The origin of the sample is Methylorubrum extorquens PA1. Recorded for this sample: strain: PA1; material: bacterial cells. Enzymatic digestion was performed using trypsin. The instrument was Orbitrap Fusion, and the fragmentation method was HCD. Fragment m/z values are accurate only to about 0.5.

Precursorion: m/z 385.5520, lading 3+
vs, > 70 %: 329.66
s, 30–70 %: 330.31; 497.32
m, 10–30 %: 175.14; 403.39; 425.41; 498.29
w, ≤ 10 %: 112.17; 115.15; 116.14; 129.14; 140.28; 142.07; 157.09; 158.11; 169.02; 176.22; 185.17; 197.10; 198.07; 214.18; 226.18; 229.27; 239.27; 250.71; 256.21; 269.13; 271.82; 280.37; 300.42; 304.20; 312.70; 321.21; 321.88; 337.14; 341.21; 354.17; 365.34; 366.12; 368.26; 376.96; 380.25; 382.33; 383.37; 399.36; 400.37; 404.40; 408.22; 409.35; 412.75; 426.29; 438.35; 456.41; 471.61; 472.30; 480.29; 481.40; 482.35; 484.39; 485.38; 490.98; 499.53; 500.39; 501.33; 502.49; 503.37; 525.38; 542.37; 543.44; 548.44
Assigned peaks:
mz,ion
175.14,y1 +R
403.39,y3 +VE
329.66,y5++ +VR
382.33,b4
497.32,b5 +D
480.29,b5-NH3
383.37,b4 M+1
404.40,y3 M+1
481.40,b5-NH3 M+1
498.29,b5 M+1
Potential peptides:
1) RGPADVRVER | 99%
Modifications: none; Calculated mass: 1153.6316 Da; Share of listed intensity explained: 49%; Neutral mass: 1153.634 Da